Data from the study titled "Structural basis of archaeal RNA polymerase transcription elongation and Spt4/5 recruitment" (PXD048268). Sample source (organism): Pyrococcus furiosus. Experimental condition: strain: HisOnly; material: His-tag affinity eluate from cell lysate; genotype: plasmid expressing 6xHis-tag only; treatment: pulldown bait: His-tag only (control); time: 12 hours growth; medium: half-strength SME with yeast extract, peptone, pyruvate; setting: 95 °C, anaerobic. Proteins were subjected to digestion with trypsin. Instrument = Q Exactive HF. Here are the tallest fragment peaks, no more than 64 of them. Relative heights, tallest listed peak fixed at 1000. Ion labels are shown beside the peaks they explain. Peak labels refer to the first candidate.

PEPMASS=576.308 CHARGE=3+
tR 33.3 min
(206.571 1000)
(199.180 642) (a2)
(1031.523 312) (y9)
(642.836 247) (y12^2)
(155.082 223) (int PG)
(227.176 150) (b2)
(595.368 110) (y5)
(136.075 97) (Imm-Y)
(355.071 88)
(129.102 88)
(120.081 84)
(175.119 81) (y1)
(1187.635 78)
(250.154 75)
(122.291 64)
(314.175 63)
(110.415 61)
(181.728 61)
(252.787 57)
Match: IIESPGVSGYEHLGIR (very likely)
Explained intensity: 52% | Backbone bonds with an ion: 5 of 15 | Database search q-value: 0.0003 | Protein match: Lysyl aminopeptidase (PF1861, Q8TZW4) | Location: 10-25 | Organism: Pyrococcus furiosus